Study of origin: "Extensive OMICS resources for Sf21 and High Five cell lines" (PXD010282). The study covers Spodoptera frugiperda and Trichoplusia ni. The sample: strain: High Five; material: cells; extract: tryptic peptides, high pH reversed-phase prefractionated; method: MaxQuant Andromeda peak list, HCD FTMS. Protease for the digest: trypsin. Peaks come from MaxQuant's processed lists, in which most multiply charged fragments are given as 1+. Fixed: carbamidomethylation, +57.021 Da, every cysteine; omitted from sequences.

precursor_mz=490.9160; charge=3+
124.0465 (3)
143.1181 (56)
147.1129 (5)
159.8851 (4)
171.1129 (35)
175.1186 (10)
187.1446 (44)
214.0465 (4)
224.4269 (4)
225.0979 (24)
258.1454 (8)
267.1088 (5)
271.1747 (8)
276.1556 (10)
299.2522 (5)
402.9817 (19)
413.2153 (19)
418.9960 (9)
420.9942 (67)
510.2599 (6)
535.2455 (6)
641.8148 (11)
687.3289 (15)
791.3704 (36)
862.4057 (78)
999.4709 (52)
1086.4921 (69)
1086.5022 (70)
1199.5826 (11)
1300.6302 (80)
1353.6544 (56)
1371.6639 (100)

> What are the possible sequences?
VATISHATNYHEK (almost certain)

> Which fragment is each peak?
1371.6639 y12, 1300.6302 y11, 862.4057 y7, 1086.4921 y9, 143.1181 a2, 1353.6544 y12-H2O, 999.4709 y8, 791.3704 y6, 171.1129 b2, 225.0979 internal SH, 413.2153 y3, 1199.5826 y10, 641.8148 y11-H2O^2, 276.1556 y2, 258.1454 y2-H2O, 267.1088 internal HE, 147.1129 y1